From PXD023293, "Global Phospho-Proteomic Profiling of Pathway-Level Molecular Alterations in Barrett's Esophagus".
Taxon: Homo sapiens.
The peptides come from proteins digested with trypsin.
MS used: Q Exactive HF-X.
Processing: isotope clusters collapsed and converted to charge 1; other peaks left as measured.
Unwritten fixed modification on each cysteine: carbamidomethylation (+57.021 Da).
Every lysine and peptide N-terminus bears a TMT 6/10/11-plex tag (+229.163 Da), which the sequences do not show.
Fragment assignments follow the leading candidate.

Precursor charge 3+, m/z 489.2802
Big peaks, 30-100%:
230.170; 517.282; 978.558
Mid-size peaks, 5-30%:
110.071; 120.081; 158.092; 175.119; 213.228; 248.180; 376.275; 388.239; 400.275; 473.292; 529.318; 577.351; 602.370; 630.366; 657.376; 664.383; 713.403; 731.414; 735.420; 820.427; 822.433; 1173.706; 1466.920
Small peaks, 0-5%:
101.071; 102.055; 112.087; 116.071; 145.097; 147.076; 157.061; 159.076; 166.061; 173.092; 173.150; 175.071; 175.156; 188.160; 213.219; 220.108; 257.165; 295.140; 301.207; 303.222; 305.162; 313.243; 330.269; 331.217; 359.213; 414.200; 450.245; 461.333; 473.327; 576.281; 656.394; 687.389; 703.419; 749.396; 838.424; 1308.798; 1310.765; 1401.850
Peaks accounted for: 102.055 (imm. E); 230.170 (tag ion); 303.222 (a1); 331.217 (b1); 376.275 (y1); 388.239 (b2); 473.292 (y2-NH3); 517.282 (b3); 577.351 (y3); 602.370 (a4); 630.366 (b4); 664.383 (y4); 703.419 (a5); 713.403 (b5-H2O); 731.414 (b5); 735.420 (y5)
Candidate: TGEITASSNK (firm, 99%)
Modified residues: only the fixed ones
Theoretical neutral mass: 1464.8190 Da
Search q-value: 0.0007
Source protein: Nuclear protein localization protein 4 homolog (NPLOC4, Q8TAT6)
Protein positions: 53-62
Organism: Homo sapiens